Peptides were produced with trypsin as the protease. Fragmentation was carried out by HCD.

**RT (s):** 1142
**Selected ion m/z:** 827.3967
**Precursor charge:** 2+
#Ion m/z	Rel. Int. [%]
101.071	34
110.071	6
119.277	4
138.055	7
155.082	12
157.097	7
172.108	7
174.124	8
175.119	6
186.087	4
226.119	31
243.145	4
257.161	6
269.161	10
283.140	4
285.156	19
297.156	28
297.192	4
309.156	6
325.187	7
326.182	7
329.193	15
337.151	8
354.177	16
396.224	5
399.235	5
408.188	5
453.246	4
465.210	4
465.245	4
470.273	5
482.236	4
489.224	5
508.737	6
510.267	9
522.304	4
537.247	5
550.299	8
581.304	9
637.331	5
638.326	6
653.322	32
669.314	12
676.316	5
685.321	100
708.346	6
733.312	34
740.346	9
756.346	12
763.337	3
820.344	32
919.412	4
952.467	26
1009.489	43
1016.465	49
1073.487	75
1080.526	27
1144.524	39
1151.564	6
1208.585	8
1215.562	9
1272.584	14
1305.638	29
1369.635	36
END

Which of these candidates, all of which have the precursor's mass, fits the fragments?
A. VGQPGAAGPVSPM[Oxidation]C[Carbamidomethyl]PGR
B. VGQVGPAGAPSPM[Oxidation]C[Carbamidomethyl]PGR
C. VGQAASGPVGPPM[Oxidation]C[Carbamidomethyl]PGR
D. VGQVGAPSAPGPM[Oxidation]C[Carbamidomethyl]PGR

Final answer: A, VGQPGAAGPVSPM[Oxidation]C[Carbamidomethyl]PGR. Count of matched b and y ions: 20 for A, 9 for B, 8 for C and 8 for D.

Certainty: 0.99
Peak identities: 685.321 -> y14++ | 1073.487 -> y10 | 1016.465 -> y9 | 1009.489 -> y10-CH4SO | 1144.524 -> y11 | 1369.635 -> y14 | 733.312 -> y6 | 101.071 -> imm Q | 820.344 -> y7 | 653.322 -> y14-CH4SO++ | 226.119 -> internal-QP | 1305.638 -> y14-CH4SO | 297.156 -> internal-PGAA | 1080.526 -> y11-CH4SO | 952.467 -> y9-CH4SO | 285.156 -> b3 | 354.177 -> internal-QPGA | 329.193 -> y3 | 1272.584 -> y13 | 155.082 -> internal-PG | 756.346 -> y7-CH4SO | 669.314 -> y6-CH4SO | 510.267 -> b6 | 1215.562 -> y12 | 740.346 -> y15-H2O++ | 581.304 -> b7 | 1208.585 -> y13-CH4SO | 157.097 -> b2 | 325.187 -> internal-AGPV | 1151.564 -> y12-CH4SO | 638.326 -> b8 | 508.737 -> y9++ | 257.161 -> a3 | 175.119 -> y1 | 489.224 -> y4 | 676.316 -> y14-H2O++ | 537.247 -> y10++ | 186.087 -> internal-GQ | 919.412 -> y8 | 283.140 -> internal-GQP